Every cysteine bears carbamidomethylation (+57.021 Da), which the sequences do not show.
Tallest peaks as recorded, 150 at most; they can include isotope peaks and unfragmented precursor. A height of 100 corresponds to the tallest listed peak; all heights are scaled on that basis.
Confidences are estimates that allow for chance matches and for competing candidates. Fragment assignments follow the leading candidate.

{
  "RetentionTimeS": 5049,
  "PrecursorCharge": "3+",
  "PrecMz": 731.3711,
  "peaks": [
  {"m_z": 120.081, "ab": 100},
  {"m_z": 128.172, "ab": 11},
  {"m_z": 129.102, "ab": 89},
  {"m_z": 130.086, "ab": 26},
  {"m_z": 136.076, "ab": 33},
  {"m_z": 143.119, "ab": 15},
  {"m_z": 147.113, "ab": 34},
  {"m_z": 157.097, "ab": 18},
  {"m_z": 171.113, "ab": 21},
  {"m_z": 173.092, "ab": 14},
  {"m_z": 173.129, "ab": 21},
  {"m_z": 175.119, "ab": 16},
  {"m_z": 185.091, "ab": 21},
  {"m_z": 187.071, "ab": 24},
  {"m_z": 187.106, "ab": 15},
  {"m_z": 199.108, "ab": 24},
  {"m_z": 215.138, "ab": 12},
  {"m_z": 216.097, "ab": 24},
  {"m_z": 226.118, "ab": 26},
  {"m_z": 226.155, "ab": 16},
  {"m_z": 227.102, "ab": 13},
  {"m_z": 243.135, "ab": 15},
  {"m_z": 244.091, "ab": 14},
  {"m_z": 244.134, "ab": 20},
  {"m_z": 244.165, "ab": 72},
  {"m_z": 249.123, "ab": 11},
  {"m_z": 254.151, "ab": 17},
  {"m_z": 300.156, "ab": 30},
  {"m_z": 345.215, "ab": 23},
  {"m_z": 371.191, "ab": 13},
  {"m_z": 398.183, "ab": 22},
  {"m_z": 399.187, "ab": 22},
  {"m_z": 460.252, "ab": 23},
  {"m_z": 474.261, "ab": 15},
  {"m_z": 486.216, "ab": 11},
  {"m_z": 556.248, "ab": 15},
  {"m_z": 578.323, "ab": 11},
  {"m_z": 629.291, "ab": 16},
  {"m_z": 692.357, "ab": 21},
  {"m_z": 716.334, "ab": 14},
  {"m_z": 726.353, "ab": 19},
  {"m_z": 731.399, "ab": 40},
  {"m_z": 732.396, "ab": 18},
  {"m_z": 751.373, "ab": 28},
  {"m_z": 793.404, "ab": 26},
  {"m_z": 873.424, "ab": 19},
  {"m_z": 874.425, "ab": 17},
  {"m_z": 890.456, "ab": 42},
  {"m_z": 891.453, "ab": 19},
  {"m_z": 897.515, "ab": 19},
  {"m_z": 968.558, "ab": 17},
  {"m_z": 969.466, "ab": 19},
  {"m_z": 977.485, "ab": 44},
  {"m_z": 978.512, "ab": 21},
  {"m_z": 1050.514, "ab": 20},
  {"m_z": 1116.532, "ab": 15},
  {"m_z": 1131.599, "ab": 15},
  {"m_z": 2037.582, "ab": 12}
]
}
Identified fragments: 147.113 -> y1, 244.165 -> y2, 345.215 -> y3, 692.357 -> y6, 793.404 -> y7, 890.456 -> y8, 977.485 -> y9, 244.134 -> b2, 969.466 -> b9, 1116.532 -> b10, 129.102 -> y1-H2O, 130.086 -> y1-NH3, 226.155 -> y2-H2O, 474.261 -> y4-H2O, 873.424 -> y8-NH3, 226.118 -> b2-H2O, 227.102 -> b2-NH3, 143.119 -> int. IG-CO, 157.097 -> int. SP-CO, 171.113 -> int. IG, 173.092 -> int. TA, 185.091 -> int. SP, 187.106 -> int. VS, 199.108 -> int. PT, 215.138 -> int. TI, 249.123 -> int. FT, 398.183 -> int. PYH, 399.187 -> int. PTAE, 556.248 -> int. PYHGT, 120.081 -> F immonium, 136.076 -> Y immonium, 874.425 -> y8-NH3 M+1, 891.453 -> y8 M+1
Top hit: DKPYHGTIGFVSPTAEFTPK - secure
PTMs: none | Formula: C102H150N24O30 | Calculated mass: 2191.0950 Da | Error: -1.6 ppm | Protein: HlyD-family secretion protein (PMI0618, B4ESV8) | Taxon: Proteus mirabilis | Measured neutral mass: 2191.091 Da | Residues whose order the peaks leave open: D1-K2, P3-G9, A15-F17

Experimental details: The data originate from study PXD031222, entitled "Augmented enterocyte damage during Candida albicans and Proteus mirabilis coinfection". Species listed for the study: Candida albicans and Proteus mirabilis HI4320. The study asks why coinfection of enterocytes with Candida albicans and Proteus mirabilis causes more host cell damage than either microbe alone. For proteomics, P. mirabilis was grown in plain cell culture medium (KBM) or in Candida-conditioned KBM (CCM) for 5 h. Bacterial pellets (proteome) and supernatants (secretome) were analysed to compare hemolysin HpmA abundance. Enzymatic digestion was performed using trypsin. Instrument used: Q Exactive HF.